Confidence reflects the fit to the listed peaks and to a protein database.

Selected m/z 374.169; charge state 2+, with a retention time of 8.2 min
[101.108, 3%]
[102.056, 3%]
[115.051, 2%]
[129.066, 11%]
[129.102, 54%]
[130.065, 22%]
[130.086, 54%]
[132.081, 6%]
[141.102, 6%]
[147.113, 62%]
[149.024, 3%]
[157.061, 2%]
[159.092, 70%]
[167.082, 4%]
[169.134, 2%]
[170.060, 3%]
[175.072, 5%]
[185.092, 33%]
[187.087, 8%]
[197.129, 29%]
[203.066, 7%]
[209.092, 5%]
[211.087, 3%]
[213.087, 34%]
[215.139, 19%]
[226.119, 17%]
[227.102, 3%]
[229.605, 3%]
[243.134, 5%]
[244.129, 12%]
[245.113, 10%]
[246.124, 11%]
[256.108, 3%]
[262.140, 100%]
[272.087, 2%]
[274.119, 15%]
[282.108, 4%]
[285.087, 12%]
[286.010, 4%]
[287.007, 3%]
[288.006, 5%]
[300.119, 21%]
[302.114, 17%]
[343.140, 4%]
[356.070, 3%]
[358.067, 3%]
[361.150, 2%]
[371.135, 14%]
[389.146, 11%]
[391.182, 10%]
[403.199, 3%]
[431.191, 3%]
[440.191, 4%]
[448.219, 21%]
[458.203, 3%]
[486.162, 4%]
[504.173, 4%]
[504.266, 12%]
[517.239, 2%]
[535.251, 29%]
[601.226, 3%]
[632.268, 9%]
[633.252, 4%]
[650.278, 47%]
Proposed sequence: AGPEMDK, probability 80%
What each peak is: y2 262.140 | y1 147.113 | y1-H2O 129.102 | y1-NH3 130.086 | b3 226.119 | y2-H2O 244.129 | b2 129.066 | y2-NH3 245.113 | Imm-E 102.056 | Imm-K 101.108 | b6 601.226

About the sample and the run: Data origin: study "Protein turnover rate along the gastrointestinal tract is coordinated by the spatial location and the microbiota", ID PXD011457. Species of origin: Mus musculus. Sample details: fraction: SAX fraction pH 3. Protein digestion was performed with trypsin. The data were collected using HCD fragmentation.